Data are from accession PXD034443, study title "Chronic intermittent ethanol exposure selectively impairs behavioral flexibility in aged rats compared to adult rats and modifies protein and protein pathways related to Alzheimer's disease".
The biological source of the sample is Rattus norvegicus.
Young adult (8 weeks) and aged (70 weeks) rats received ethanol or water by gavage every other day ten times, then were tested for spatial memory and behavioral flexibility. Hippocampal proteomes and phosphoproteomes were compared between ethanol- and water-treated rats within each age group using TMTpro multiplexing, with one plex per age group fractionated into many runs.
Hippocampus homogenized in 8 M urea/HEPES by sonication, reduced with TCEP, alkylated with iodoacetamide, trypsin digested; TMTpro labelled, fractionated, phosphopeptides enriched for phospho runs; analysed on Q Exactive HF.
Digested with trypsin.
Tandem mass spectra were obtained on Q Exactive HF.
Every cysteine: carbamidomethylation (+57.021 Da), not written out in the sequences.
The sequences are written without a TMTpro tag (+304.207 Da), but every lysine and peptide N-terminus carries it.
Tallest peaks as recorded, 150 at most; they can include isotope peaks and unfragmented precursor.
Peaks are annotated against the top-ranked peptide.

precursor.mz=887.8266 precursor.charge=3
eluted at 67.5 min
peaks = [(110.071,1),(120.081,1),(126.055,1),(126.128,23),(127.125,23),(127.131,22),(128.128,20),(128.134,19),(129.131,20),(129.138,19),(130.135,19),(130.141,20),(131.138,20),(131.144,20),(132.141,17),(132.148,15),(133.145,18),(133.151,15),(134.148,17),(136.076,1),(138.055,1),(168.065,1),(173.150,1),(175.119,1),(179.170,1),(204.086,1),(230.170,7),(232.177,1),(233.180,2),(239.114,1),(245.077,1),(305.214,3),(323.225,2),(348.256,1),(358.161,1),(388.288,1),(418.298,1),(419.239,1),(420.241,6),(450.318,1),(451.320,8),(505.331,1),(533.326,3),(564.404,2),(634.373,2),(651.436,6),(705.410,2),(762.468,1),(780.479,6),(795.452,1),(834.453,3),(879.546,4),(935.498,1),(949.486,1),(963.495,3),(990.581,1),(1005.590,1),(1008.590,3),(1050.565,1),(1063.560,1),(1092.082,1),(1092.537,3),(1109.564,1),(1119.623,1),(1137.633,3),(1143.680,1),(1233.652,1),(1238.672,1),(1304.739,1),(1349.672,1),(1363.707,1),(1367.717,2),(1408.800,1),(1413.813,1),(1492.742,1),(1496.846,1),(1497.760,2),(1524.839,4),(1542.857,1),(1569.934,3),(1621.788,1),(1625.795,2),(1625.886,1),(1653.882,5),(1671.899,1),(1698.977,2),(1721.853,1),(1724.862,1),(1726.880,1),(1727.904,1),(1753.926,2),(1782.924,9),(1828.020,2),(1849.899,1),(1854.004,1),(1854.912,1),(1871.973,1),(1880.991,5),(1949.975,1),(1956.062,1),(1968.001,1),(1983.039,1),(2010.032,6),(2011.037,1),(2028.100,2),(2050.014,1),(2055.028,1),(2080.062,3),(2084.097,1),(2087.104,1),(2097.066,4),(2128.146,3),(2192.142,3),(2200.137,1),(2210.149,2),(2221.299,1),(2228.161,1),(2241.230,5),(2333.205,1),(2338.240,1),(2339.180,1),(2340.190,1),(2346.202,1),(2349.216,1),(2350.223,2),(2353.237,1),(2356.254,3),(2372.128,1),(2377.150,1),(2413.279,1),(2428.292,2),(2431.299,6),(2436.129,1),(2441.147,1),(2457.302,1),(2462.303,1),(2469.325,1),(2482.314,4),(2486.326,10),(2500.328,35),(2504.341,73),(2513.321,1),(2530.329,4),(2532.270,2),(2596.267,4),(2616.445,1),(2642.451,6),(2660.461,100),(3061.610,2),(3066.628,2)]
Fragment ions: 451.320 is y(1); 564.404 is y(2); 651.436 is y(3); 780.479 is y(4); 879.546 is y(5); 1008.590 is y(6); 1137.633 is y(7); 1569.934 is y(8); 1698.977 is y(9); 1828.020 is y(10); 2028.100 is y(12); 420.241 is b(1); 533.326 is b(2); 634.373 is b(3); 705.410 is b(4); 834.453 is b(5); 963.495 is b(6); 1092.537 is b(7); 1524.839 is b(8); 1653.882 is b(9); 1782.924 is b(10); 762.468 is y(4)-18; 990.581 is y(6)-18; 1119.623 is y(7)-18; 2080.062 is b(13)-18; 505.331 is a(2); 935.498 is a(6); 1496.846 is a(8); 1625.886 is a(9); 358.161 is int EEV; 305.214 is cleaved tag; 126.128 is reporter; 127.125 is reporter; 127.131 is reporter; 128.128 is reporter; 128.134 is reporter; 129.131 is reporter; 129.138 is reporter; 130.135 is reporter; 130.141 is reporter; 131.138 is reporter; 131.144 is reporter; 132.141 is reporter; 132.148 is reporter; 133.145 is reporter; 133.151 is reporter; 134.148 is reporter
Potential peptides:
1. DITAEEEKEEVESLK (0.99)
Theoretical neutral mass: 2660.4578 Da; Precursor error: +0.1 ppm; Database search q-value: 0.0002; Protein's organism: Rattus norvegicus; Observed mass: 2660.458 Da; Residues whose order the peaks leave open: none